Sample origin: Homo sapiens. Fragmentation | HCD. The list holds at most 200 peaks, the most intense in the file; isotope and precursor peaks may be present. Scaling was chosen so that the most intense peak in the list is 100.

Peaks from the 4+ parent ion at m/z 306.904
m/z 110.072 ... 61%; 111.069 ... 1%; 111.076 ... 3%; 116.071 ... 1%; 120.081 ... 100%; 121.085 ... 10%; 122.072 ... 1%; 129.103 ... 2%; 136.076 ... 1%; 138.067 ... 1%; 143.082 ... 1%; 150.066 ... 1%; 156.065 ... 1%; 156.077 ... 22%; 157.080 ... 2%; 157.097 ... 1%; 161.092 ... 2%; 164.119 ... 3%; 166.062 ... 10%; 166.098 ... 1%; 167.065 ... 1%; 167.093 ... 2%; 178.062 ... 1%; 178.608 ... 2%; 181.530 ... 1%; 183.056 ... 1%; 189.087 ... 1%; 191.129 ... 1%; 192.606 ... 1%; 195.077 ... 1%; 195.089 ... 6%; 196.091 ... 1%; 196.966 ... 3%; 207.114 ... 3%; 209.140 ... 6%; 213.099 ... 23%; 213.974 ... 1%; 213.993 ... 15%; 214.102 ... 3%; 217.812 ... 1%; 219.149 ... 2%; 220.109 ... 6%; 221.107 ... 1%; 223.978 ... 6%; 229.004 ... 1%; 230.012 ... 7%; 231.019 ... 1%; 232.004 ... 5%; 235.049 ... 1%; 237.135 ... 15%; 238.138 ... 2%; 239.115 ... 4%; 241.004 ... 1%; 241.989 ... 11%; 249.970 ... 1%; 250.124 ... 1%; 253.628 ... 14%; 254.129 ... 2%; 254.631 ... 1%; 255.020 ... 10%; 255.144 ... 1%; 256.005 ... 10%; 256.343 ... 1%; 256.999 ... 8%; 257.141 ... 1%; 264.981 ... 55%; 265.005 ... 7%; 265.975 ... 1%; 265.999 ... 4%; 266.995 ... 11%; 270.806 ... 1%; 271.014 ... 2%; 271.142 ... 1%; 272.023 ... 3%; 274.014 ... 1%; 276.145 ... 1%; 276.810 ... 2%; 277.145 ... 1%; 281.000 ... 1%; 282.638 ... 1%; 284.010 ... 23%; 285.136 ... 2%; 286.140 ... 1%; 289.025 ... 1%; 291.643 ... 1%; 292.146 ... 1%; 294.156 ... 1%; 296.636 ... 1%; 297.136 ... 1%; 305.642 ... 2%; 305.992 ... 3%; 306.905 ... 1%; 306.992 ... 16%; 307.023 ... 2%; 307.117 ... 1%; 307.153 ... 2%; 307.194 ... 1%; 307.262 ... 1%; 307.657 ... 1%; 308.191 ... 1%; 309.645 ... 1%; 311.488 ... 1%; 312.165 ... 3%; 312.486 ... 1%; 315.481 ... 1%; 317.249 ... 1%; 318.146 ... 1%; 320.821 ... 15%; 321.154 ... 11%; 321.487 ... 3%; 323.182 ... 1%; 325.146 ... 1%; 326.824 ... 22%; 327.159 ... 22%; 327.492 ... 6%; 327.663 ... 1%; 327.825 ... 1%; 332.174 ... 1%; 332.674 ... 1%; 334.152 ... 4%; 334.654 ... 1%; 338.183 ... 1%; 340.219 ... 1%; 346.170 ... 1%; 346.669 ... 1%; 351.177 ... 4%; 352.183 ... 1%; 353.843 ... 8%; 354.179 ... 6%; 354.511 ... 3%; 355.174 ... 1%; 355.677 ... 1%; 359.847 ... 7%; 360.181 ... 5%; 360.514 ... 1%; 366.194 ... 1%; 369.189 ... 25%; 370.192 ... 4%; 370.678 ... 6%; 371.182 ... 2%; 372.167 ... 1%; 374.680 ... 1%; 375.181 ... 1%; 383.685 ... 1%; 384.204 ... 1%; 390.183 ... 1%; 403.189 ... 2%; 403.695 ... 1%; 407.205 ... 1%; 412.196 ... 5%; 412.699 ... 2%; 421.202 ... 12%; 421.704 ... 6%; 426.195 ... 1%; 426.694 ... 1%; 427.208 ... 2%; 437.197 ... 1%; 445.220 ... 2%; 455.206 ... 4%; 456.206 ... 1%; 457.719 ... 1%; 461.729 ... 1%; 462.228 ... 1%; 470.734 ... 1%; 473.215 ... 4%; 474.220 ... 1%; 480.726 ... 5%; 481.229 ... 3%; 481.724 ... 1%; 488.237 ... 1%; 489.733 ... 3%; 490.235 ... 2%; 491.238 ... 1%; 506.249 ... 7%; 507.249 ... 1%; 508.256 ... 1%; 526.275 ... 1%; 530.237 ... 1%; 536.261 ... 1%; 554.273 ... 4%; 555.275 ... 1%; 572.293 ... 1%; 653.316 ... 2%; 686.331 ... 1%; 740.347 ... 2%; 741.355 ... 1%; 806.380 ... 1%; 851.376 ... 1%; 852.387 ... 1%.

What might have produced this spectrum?
FVHTSFHGVGH [secure, 99%]

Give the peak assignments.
[(110.072, "imm. H"), (111.076, "imm. H isotope"), (120.081, "imm. F"), (121.085, "imm. F isotope"), (129.103, "int. GV-CO"), (138.067, "y1-H2O"), (156.077, "y1"), (157.080, "y1 isotope"), (157.097, "int. GV"), (161.092, "int. TS-CO"), (189.087, "int. TS"), (192.606, "b3++"), (195.089, "y2-H2O"), (196.091, "y2-H2O isotope"), (209.140, "int. VH-CO"), (213.099, "y2"), (214.102, "y2 isotope"), (219.149, "a2"), (237.135, "int. VH"), (238.138, "int. VH isotope"), (239.115, "int. HT"), (253.628, "y5++"), (254.129, "y5++ isotope"), (254.631, "y5++ 2nd isotope"), (257.141, "int. FH-CO"), (285.136, "int. FH"), (286.140, "int. FH isotope"), (294.156, "y3-H2O"), (306.905, "parent++++"), (312.165, "y3"), (326.824, "y9+++"), (327.159, "y9+++ isotope"), (327.492, "y9+++ 2nd isotope"), (327.825, "y9+++ 3rd isotope"), (338.183, "int. VHT"), (351.177, "b6-H2O++"), (359.847, "y10+++"), (360.181, "y10+++ isotope"), (360.514, "y10+++ 2nd isotope"), (366.194, "b3-H2O"), (369.189, "y4"), (370.192, "y4 isotope"), (370.678, "y7++"), (371.182, "y7++ isotope"), (372.167, "int. SFH"), (384.204, "b3"), (412.196, "y8-H2O++"), (412.699, "y8-H2O++ isotope"), (421.202, "y8++"), (421.704, "y8++ isotope"), (473.215, "int. HTSF"), (474.220, "int. HTSF isotope"), (480.726, "y9-H2O++"), (481.229, "y9-H2O++ isotope"), (489.733, "y9++"), (490.235, "y9++ isotope"), (506.249, "y5"), (507.249, "y5 isotope"), (508.256, "y5 2nd isotope"), (554.273, "b5-H2O"), (555.275, "b5-H2O isotope"), (653.316, "y6"), (740.347, "y7"), (741.355, "y7 isotope")]